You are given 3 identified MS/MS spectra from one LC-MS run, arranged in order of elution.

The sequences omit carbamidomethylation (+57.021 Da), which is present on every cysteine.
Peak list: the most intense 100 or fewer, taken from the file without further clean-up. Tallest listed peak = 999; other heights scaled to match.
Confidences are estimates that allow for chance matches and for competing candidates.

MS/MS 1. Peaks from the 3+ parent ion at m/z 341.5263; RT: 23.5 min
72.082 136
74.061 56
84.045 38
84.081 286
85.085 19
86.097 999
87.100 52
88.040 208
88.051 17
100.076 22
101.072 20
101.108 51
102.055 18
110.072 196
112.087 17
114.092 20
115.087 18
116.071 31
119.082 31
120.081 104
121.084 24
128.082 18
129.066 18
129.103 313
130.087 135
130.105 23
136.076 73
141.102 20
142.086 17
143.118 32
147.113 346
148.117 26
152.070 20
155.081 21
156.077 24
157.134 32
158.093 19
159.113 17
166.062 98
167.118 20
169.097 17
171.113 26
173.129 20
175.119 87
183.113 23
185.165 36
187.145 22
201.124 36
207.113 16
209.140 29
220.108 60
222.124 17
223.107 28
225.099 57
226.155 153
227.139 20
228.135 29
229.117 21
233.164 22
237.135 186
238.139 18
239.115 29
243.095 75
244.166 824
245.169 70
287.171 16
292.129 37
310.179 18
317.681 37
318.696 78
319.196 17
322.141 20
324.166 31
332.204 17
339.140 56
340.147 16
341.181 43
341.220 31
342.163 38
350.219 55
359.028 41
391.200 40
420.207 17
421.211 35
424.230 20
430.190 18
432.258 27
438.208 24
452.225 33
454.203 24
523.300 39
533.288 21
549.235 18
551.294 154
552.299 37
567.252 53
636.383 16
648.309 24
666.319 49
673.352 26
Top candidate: IVHSGGIDPK (prob. 95%)
Explained peaks:
imm V	72.082
y_1(2+)	74.061
imm K-17	84.081
imm K-17 13C	85.085
imm L/I	86.097
imm L/I 13C	87.100
imm D	88.040
imm K	101.108
imm H	110.072
y_1-18	129.103
y_1-17	130.087
y_1-18 13C	130.105
int(GI-28)	143.118
y_1	147.113
y_1 13C	148.117
int(GI)	171.113
a_2	185.165
int(ID-28)	201.124
int(VH-28)	209.140
int(HS)	225.099
y_2-18	226.155
y_2-17	227.139
int(GGI)	228.135
int(ID)	229.117
int(VH)	237.135
int(VH) 13C	238.139
y_2	244.166
y_2 13C	245.169
int(VHS)	324.166
b_3-18	332.204
int(HSGG)	339.140
int(HSGG) 13C	340.147
y_3-18	341.181
b_3	350.219
a_6	523.300
b_6-18	533.288
b_6	551.294
b_6 13C	552.299
y_7	673.352

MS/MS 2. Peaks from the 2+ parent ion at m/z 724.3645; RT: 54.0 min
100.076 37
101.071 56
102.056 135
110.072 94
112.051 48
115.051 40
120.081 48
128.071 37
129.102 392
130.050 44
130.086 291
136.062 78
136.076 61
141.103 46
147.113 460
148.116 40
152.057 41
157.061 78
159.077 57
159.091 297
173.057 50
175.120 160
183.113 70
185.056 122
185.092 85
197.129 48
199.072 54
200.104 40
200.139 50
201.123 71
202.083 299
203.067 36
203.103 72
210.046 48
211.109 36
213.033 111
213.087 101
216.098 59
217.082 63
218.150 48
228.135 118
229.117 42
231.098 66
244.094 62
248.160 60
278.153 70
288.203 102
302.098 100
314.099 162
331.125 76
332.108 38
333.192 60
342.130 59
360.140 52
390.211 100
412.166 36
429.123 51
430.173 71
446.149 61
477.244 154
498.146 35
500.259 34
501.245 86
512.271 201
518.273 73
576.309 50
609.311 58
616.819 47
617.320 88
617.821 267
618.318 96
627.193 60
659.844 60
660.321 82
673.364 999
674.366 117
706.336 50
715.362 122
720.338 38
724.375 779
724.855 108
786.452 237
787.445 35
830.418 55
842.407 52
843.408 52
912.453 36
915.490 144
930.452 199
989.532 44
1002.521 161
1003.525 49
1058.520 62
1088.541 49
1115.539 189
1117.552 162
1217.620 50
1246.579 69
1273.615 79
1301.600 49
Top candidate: ETEVLRSDQGWK (prob. 99%)
Explained peaks:
imm Q	101.071
a_1	102.056
y_1-18	129.102
y_1-17	130.086
y_1	147.113
y_1 13C	148.116
imm W	159.091
a_2	203.103
b_2-18	213.087
b_2	231.098
int(SDQ)	331.125
y_2	333.192
b_3-18	342.130
b_3	360.140
y_3	390.211
y_4-18	500.259
y_4-17	501.245
y_4	518.273
y_10(2+)	609.311
y_11(2+)	659.844
prec-18(2+)	715.362
y_6	720.338
b_8-18	912.453
b_8	930.452
y_8	989.532
b_9	1058.520
b_10	1115.539
y_10	1217.620
a_11	1273.615
b_11	1301.600

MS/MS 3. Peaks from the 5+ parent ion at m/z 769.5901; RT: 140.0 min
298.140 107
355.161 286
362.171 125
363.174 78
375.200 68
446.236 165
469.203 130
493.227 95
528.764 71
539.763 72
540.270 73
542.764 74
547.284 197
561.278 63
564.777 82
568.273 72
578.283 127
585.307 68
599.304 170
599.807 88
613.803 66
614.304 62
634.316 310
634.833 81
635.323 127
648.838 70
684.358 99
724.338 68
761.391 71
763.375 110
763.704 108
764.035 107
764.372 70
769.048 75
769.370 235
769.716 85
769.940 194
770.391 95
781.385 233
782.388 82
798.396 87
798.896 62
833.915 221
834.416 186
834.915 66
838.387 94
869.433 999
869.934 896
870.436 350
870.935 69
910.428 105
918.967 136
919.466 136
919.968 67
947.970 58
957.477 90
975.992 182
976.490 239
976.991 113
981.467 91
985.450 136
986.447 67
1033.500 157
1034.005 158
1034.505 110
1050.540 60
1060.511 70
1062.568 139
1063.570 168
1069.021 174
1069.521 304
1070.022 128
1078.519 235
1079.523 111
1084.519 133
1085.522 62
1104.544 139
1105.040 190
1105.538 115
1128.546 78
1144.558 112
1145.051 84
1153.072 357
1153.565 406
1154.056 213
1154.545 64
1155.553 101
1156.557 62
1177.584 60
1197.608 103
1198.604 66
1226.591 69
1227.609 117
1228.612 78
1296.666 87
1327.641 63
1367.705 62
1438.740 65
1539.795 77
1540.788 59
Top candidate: VISGSQQHVNFVAATPAADNVAAFRDVPAEFSTAEAR (prob. 99%)
Explained peaks:
int(PAE)	298.140
int(PAAD)	355.161
y_3	375.200
y_4	446.236
int(PAADN)	469.203
y_10(2+)	539.763
y_5	547.284
int(PAADNV)	568.273
b_11(2+)	599.304
b_11(2+) 13C	599.807
y_6	634.316
y_6 13C	635.323
b_12(2+)	648.838
b_13(2+)	684.358
b_15-18(2+)	761.391
y_7-18	763.375
y_7-18 13C	764.372
y_7	781.385
y_7 13C	782.388
y_14(2+)	798.396
y_14(2+) 13C	798.896
y_15(2+)	833.915
y_15(2+) 13C	834.416
y_15(2+) 13C2	834.915
y_16(2+)	869.433
y_16(2+) 13C	869.934
y_16(2+) 13C2	870.436
y_16(2+) 13C3	870.935
y_8	910.428
y_17(2+)	918.967
y_17(2+) 13C	919.466
y_17(2+) 13C2	919.968
y_18(2+)	975.992
y_18(2+) 13C	976.490
y_18(2+) 13C2	976.991
y_9	981.467
y_19(2+)	1033.500
y_19(2+) 13C	1034.005
y_19(2+) 13C2	1034.505
b_10	1050.540
y_10-18	1060.511
y_20(2+)	1069.021
y_20(2+) 13C	1069.521
y_20(2+) 13C2	1070.022
y_10	1078.519
y_10 13C	1079.523
y_21(2+)	1104.544
y_21(2+) 13C	1105.040
y_21(2+) 13C2	1105.538
y_22-17(2+)	1144.558
y_22-17(2+) 13C	1145.051
y_22(2+)	1153.072
y_22(2+) 13C	1153.565
y_11	1177.584
b_11	1197.608
b_11 13C	1198.604
b_12	1296.666
b_13	1367.705
b_14	1438.740
b_15	1539.795
b_15 13C	1540.788

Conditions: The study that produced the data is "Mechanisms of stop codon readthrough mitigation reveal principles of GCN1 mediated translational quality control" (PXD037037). The study covers Caenorhabditis elegans and Homo sapiens. The proteins had been digested by trypsin. Mass spectrometer Q Exactive HF, fragmentation HCD.